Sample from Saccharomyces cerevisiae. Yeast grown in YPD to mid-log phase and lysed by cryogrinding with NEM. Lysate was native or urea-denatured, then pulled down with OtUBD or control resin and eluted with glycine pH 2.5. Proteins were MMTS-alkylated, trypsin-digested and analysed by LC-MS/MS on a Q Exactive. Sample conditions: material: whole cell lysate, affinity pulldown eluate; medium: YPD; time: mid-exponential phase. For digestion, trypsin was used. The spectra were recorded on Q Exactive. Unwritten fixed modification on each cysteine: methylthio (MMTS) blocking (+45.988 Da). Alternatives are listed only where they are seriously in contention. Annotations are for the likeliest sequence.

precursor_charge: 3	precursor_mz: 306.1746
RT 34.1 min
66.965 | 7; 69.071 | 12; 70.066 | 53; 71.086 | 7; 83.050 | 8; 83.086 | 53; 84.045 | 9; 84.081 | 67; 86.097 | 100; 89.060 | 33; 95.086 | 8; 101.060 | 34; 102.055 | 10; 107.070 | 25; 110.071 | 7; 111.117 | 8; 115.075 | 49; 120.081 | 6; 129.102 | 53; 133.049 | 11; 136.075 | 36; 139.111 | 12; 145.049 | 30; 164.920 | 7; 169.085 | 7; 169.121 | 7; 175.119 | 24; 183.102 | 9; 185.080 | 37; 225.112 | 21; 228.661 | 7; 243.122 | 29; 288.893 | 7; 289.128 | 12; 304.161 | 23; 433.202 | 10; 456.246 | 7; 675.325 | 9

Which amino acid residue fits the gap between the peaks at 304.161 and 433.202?
Measured gap 129.041 versus residue mass 129.043: a match to glutamate (E).

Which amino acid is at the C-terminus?
R (arginine).

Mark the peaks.
84.045 [E-H2O immonium], 84.081 [K-NH3 immonium], 86.097 [L/I immonium], 102.055 [E immonium], 175.119 [y1], 304.161 [y2], 433.202 [y3], 675.325 [y5]

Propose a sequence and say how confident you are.
* KLIEEER	fairly high

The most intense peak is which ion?
For m/z 86.097, the assignment is L/I immonium: the immonium ion of leucine or isoleucine.

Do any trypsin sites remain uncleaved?
Count: 1. Location: after K1.

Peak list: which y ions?
y1, y2, y3 and y5.